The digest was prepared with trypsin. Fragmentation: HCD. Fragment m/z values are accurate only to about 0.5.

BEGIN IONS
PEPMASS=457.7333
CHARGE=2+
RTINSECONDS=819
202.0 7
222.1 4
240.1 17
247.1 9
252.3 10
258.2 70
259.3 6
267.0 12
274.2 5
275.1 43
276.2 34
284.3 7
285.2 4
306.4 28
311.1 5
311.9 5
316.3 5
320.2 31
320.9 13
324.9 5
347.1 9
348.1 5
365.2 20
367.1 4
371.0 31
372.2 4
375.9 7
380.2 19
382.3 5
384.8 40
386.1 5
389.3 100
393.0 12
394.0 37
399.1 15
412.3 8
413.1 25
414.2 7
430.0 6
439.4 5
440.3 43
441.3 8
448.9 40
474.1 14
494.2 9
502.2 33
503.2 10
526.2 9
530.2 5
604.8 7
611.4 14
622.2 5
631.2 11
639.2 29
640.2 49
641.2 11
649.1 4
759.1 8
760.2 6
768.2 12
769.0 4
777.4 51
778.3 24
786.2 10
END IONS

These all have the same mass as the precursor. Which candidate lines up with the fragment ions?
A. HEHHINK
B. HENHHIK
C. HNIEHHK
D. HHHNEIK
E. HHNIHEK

E fits best.

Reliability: 99%
Peak labels:
413.1,y3
526.2,y4
640.2,y5
777.4,y6
275.1,b2
502.2,b4
639.2,b5
768.2,b6
384.8,b6^2+
371.0,b3-18
247.1,a2
389.3,y6^2+ or b3
448.9,parent-18^2+
414.2,y3 isotope
503.2,b4 isotope
641.2,y5 isotope
778.3,y6 isotope